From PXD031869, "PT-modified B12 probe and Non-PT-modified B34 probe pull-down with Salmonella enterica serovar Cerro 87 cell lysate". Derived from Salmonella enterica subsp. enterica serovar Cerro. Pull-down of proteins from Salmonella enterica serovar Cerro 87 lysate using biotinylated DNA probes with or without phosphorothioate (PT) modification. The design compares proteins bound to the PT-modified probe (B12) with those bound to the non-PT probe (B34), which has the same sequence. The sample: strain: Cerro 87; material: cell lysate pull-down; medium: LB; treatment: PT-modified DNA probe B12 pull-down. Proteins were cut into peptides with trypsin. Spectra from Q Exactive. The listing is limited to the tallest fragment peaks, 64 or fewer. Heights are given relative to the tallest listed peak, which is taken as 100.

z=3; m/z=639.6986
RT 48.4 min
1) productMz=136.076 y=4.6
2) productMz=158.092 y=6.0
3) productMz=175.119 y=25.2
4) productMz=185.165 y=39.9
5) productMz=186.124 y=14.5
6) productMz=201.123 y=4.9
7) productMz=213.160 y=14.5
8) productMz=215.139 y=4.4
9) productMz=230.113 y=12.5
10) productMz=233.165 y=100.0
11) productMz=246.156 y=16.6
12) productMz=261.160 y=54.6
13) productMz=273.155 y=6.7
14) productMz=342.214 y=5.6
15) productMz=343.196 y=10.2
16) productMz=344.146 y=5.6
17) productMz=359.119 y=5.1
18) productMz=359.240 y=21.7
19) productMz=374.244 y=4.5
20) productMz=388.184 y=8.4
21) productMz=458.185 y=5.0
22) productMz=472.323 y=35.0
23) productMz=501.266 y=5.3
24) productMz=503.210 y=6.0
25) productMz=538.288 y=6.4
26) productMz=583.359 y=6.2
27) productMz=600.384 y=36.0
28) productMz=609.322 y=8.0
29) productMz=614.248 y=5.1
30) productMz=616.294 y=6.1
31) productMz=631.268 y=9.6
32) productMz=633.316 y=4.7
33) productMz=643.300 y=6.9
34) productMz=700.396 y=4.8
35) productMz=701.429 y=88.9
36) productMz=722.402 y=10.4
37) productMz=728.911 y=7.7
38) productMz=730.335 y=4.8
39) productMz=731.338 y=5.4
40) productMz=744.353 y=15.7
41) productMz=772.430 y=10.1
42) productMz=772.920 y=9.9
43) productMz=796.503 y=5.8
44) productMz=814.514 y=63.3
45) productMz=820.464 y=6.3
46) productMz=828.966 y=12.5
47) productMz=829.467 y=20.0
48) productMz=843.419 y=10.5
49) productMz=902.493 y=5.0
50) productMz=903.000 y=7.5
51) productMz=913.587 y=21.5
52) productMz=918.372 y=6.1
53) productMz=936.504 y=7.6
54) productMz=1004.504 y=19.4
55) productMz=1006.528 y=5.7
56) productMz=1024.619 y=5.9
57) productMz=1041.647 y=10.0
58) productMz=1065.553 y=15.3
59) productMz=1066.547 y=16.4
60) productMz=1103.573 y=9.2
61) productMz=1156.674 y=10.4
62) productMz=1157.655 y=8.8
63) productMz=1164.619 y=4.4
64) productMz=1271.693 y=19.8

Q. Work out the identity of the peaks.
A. 175.119 [y1], 246.156 [y2], 359.240 [y3], 472.323 [y4], 600.384 [y5], 701.429 [y6], 814.514 [y7], 913.587 [y8], 1041.647 [y9], 1156.674 [y10], 1271.693 [y11], 700.396 [y12²⁺], 728.911 [y13²⁺], 772.430 [y14²⁺], 828.966 [y15²⁺], 902.493 [y16²⁺], 261.160 [b2], 374.244 [b3], 1004.504 [b9], 1103.573 [b10], 158.092 [y1-NH3], 342.214 [y3-NH3], 583.359 [y5-NH3], 796.503 [y7-H2O], 1024.619 [y9-NH3], 233.165 [a2], 185.165 [int(VL-CO)], 186.124 [int(GK)], 201.123 [int(LS)], 213.160 [int(VL)], 215.139 [int(LT)], 230.113 [int(TQ)], 273.155 [int(SGK)], 343.196 [int(LTQ)], 359.119 [int(DDQ)], 388.184 [int(SGKD)], 458.185 [int(DDQV)], 829.467 [y15²⁺ iso1], 903.000 [y16²⁺ iso1]

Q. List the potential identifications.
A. LFLSGKDDQVLTQLIAR
Chance of being right: 99%

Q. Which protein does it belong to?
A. UvrABC system protein C (uvrC, O66041, Salmonella typhimurium), residues 197 to 213; it is shared, with other genes numbering 2.

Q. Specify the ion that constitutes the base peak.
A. The ion at m/z 233.165 is a2, corresponding to the first 2 residues (LF), charge 1+, minus CO.

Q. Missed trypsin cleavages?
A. Missed sites: 1, after K6.

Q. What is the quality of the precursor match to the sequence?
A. Against the calculated m/z of 639.6983, the error is +0.4 ppm.